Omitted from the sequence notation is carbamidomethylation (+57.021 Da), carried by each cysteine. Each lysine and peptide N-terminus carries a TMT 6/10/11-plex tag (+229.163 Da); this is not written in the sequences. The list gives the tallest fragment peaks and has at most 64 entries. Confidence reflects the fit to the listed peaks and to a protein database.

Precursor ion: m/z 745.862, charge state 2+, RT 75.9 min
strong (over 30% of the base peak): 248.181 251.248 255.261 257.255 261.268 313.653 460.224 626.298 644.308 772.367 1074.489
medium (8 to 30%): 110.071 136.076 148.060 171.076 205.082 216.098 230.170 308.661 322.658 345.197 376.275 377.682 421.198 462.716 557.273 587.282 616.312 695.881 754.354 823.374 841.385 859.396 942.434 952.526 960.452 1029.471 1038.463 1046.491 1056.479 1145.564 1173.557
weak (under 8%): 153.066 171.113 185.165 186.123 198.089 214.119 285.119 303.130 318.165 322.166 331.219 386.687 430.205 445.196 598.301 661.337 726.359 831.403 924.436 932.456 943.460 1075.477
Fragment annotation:
148.06	y1
205.08	y2
318.17	y3
345.20	b1
460.22	b2
557.27	b3
644.31	b4
772.37	b5
859.40	b6
960.45	b7
1074.49	b8
1173.56	b9
626.30	b4-H2O
754.35	b5-H2O
841.39	b6-H2O
942.43	b7-H2O
1056.48	b8-H2O
616.31	a4
831.40	a6
932.46	a7
1046.49	a8
1145.56	a9
171.11	internal LG
186.12	internal NV-CO
198.09	internal SQ-H2O
214.12	internal NV
216.10	internal SQ
285.12	internal SQS-H2O
303.13	internal SQS
230.17	whole tag
Peptide matches:
  DDPSQSTNVLGE (almost certain, 99%)
Modified residues: only the fixed ones | Share of listed intensity explained: 54% | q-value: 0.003 | From protein: Immunoglobulin G-binding protein A (spa, P38507) | Location: 131-142 | Order not fixed by the main ion series: none

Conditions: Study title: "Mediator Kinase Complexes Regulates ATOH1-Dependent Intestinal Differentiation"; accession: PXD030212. The sample was sourced from Mus musculus. Recorded for this sample: material: small intestinal organoids. Proteins were subjected to digestion with trypsin. Spectrometer: Orbitrap Exploris 480.